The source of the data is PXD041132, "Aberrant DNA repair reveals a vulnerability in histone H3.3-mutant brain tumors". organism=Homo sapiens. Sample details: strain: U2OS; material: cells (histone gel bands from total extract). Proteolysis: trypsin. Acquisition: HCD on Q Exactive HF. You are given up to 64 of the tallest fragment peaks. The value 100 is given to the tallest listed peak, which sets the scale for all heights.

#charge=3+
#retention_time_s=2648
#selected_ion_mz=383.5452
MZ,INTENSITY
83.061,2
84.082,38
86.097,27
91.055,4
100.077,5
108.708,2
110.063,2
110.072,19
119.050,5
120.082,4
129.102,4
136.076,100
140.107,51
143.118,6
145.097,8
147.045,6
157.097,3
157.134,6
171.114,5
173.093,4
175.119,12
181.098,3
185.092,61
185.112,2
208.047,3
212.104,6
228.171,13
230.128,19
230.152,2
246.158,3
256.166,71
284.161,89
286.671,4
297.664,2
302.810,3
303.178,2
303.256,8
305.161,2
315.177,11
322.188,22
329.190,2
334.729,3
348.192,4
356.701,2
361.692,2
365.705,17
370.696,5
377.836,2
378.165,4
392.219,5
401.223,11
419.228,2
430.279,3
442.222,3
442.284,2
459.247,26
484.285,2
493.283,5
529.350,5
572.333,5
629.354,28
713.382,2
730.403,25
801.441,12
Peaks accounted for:
| m/z | ion |
|---|---|
| 175.119 | y1 |
| 322.188 | y2 |
| 459.247 | y3 |
| 230.128 | y3^2+ |
| 572.333 | y4 |
| 286.671 | y4^2+ |
| 629.354 | y5 |
| 315.177 | y5^2+ |
| 730.403 | y6 |
| 365.705 | y6^2+ |
| 801.441 | y7 |
| 401.223 | y7^2+ |
| 493.283 | y8^2+ |
| 329.190 | y8^3+ |
| 348.192 | b2 |
| 419.228 | b3 |
| 305.161 | y2-17 |
| 442.222 | y3-17 |
| 713.382 | y6-17 |
| 356.701 | y6-18^2+ |
| 392.219 | y7-18^2+ |
| 143.118 | int(GL-28) |
| 145.097 | int(AT-28) |
| 171.114 | int(GL) |
| 173.093 | int(AT) |
| 228.171 | int(K(+56.03)A-28) |
| 256.166 | int(K(+56.03)A) |
| 86.097 | imm L/I |
| 110.072 | imm H |
| 120.082 | imm F |
| 136.076 | imm Y |
First choice: YK(+56.03)ATGLHFR
Estimated probability: 90%
Competing matches: nothing close
Elemental formula: C54H81N15O13; Calculated monoisotopic mass: 1147.6138 Da; Precursor mass error: -0.0 ppm; Matched intensity: 58%; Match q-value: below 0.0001; Protein: Ras GTPase-activating-like protein IQGAP1 (IQGAP1, P46940); Taxon: Homo sapiens; Neutral mass: 1147.614 Da; Stretches of unproven order: none